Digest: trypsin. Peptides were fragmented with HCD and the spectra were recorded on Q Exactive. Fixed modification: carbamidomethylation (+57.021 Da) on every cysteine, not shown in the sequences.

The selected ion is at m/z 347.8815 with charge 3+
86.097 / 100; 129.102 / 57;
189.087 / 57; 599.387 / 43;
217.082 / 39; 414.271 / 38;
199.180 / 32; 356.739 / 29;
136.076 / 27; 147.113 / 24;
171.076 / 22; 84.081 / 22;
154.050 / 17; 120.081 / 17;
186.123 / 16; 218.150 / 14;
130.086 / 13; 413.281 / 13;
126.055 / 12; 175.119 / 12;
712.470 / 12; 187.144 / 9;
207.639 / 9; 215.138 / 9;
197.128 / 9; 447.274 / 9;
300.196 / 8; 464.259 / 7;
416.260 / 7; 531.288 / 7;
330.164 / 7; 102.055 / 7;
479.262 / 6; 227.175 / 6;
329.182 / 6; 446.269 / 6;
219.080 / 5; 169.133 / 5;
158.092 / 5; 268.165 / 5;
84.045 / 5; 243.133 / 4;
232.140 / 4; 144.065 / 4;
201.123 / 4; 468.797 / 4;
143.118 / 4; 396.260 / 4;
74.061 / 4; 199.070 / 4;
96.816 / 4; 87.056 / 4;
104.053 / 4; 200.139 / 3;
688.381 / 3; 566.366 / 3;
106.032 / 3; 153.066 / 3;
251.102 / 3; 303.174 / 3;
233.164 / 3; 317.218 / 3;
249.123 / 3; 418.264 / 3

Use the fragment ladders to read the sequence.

The precursor's neutral mass is 1040.623 Da, given m/z 347.8815 and charge 3+.

Stepping through the y ions from the C-terminus, beginning from water plus a proton (19.018):
y1 147.113: +128.095 = K
y2 218.150: +71.037 = A
y3 317.218: +99.068 = V
y4 414.271: +97.053 = P
y6 599.387: +185.116 = a gap that fits G + K (order open)
y7 712.470: +113.083 = L/I
Between the last y ion and the whole peptide (MH+): 329.16 = an unread stretch

b ions, from the N-terminus, starting at a proton (1.007):
b2 217.082: +216.075 = a gap that fits D + T, or E + S (order open)
b3 330.164: +113.082 = L/I

These steps get as far as [gap 216.075]LL[gap 185.116]PVAK, leaving the gaps open. Each L may be isoleucine.

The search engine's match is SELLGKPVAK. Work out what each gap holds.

216.075 = SE (calculated 216.075)
185.116 = GK (calculated 185.116)
Peptide mass: 1040.623 Da (calculated).

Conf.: firm, 99%
Marked peaks: 147.113 is y1, 74.061 is y1^2, 218.150 is y2, 317.218 is y3, 414.271 is y4, 207.639 is y4^2, 599.387 is y6, 300.196 is y6^2, 712.470 is y7, 356.739 is y7^2, 413.281 is y8^2, 217.082 is b2, 330.164 is b3, 129.102 is y1-H2O, 130.086 is y1-NH3, 200.139 is y2-H2O, 201.123 is y2-NH3, 396.260 is y4-H2O, 468.797 is y9-H2O^2, 199.070 is b2-H2O, 189.087 is a2, 169.133 is int(PV-CO), 186.123 is int(GK), 197.128 is int(PV), 199.180 is int(LL-CO), 215.138 is int(EL-CO), 227.175 is int(LL), 243.133 is int(EL), 268.165 is int(PVA), 84.045 is imm(E-H2O), 84.081 is imm(K-NH3), 86.097 is imm(L/I), 102.055 is imm(E)